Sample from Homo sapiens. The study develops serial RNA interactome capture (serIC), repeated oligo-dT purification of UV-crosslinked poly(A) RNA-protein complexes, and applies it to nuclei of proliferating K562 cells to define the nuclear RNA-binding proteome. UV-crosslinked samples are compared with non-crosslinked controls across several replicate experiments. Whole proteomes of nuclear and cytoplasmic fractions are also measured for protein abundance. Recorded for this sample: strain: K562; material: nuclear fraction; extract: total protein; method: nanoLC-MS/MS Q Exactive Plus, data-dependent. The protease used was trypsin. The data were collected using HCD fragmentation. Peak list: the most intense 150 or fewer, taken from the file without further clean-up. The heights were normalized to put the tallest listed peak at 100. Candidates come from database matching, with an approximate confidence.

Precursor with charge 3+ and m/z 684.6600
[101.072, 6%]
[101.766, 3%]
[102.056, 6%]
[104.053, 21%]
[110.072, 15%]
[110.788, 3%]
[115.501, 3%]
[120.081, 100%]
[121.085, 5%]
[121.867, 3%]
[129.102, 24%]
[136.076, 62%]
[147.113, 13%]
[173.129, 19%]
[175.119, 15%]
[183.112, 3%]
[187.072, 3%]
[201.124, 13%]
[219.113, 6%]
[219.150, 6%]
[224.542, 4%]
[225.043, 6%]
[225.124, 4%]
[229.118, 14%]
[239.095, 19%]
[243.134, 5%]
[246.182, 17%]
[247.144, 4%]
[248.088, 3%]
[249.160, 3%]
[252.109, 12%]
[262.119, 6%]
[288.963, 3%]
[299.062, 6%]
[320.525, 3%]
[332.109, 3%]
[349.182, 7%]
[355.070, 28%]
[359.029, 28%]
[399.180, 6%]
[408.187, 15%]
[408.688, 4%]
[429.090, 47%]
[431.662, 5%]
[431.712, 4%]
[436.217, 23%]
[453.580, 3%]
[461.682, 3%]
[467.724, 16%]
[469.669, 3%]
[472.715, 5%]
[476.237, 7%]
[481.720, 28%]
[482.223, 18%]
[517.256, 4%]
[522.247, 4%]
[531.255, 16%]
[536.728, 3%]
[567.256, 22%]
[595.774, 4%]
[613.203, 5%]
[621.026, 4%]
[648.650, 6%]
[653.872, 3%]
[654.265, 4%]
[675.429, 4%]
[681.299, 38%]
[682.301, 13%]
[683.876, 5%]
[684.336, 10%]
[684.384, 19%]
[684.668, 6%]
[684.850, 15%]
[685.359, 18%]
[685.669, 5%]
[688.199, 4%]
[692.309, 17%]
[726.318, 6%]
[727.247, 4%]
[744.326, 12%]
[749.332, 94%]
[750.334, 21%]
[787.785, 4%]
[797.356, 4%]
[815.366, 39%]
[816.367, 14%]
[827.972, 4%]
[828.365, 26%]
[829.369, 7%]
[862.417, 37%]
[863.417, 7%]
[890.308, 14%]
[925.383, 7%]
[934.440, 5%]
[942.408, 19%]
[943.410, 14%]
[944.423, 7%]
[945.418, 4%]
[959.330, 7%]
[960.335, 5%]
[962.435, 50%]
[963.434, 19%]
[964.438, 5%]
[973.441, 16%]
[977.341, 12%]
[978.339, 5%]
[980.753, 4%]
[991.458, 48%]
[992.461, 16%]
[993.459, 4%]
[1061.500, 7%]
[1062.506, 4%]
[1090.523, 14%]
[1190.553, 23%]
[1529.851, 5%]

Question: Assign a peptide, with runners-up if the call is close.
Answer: EGRQSGEAFVELGSEDDVK 0.90

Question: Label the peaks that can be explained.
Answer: 147.113: y1, 246.182: y2, 476.237: y4, 692.309: y6, 749.332: y7, 862.417: y8, 431.712: y8²⁺, 991.458: y9, 1090.523: y10, 187.072: b2, 744.326: b7, 815.366: b8, 408.187: b8²⁺, 962.435: b9, 481.720: b9²⁺, 1061.500: b10, 531.255: b10²⁺, 1190.553: b11, 595.774: b11²⁺, 129.102: y1-H2O, 973.441: y9-H2O, 726.318: b7-H2O, 797.356: b8-H2O, 399.180: b8-H2O²⁺, 472.715: b9-H2O²⁺, 522.247: b10-H2O²⁺, 102.056: a1, 934.440: a9, 201.124: VE-CO internal, 219.113: AF internal, 219.150: FV-CO internal, 225.124: EL-H2O internal, 229.118: VE internal, 243.134: EL internal, 247.144: FV internal, 332.109: SED internal, 101.072: imm(Q), 120.081: imm(F), 121.085: imm(F) isotope, 408.688: b8²⁺ isotope, 482.223: b9²⁺ isotope, 750.334: y7 isotope, 816.367: b8 isotope, 863.417: y8 isotope, 963.434: b9 isotope, 964.438: b9 2nd isotope, 992.461: y9 isotope, 993.459: y9 2nd isotope, 1062.506: b10 isotope